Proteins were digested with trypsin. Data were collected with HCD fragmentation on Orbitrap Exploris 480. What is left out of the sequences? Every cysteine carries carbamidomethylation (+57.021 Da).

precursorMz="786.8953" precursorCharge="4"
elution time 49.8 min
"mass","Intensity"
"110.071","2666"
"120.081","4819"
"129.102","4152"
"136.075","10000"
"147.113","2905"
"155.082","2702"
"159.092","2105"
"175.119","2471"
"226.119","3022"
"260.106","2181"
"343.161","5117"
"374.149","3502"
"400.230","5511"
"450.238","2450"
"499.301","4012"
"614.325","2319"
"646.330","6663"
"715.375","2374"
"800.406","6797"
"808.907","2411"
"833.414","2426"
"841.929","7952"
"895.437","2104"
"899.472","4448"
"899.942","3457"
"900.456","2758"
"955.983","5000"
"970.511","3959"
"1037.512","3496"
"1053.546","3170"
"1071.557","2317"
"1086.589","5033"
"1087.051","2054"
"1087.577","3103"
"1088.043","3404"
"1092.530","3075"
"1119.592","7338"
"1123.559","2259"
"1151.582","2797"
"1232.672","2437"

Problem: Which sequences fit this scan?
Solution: RGGFVEPGVATYLDPDRGVSVEQTDVPGAR (0.99)

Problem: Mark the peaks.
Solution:
immonium Y 136.075
y(16)^2 841.929
b(8) 800.406
b(6) 646.330
y(4) 400.230
y(18)^2 955.983
immonium F 120.081
b(9) 899.472
y(5) 499.301
b(10) 970.511
b(20)^2 1037.512
y(20)^2 1088.043
b(11)-18 1053.546
internal PGA 226.119
b(22)^2 1151.582
internal PG 155.082
y(1) 175.119
b(9)^2 450.238
y(16)-17^2 833.414
y(7) 715.375
y(6) 614.325
b(11) 1071.557
y(21)^2 1123.559
b(21)^2 1087.051

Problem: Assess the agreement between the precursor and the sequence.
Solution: Error -3.7 ppm vs. calculated m/z 786.8982.

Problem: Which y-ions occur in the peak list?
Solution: y1, y4, y5, y6, y7, y16, y18, y20 and y21.

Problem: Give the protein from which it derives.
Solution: SMP domain-containing protein (HID58_011651, A0ABQ8DYU9, Brassica napus), residues 68 to 97.